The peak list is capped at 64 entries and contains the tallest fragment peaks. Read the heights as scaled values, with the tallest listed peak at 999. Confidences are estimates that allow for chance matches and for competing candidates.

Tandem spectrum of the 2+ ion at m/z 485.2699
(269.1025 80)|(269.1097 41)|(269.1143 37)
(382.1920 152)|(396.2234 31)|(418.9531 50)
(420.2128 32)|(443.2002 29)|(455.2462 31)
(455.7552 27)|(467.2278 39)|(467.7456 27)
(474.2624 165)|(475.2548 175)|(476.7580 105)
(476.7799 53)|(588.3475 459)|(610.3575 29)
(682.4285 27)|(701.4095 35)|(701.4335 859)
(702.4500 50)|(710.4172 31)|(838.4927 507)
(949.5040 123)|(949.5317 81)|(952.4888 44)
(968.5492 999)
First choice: MHLLSNVR
Match confidence: near certain
Mods: none
Formula: C41H72N14O11S
Bonds covered: 3 of 7
Fragment annotation: 701.43: y6 | 838.49: y7 | 588.35: y5 | 382.19: b3 | 476.76: precursor-NH3^2+ | 269.11: b2

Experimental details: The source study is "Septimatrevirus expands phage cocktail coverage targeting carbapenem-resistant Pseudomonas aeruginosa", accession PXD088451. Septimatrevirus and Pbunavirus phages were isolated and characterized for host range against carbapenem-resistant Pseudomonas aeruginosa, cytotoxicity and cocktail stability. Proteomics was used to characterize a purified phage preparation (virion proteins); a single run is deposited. Peptides were produced with trypsin as the protease. Recorded on timsTOF HT.